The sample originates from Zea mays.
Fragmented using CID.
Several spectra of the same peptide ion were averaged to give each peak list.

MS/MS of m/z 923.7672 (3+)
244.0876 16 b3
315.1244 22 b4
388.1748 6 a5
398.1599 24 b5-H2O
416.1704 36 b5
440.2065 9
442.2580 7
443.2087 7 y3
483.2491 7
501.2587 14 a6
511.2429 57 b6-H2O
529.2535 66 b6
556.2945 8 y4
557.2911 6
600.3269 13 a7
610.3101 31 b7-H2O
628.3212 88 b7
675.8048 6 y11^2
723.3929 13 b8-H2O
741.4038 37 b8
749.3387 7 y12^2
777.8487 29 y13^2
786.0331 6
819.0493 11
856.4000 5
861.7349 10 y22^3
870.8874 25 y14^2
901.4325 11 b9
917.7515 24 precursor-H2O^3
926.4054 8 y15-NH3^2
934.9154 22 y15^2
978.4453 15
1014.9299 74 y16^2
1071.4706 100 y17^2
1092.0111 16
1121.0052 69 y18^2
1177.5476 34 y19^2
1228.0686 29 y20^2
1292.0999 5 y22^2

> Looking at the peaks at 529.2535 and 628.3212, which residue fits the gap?
The peaks are 99.0677 apart, matching valine (V) with residue mass 99.0684.

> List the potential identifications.
1. DAGATLVIC(cam)QWGFDDEANHLLMHR (confidence 99%)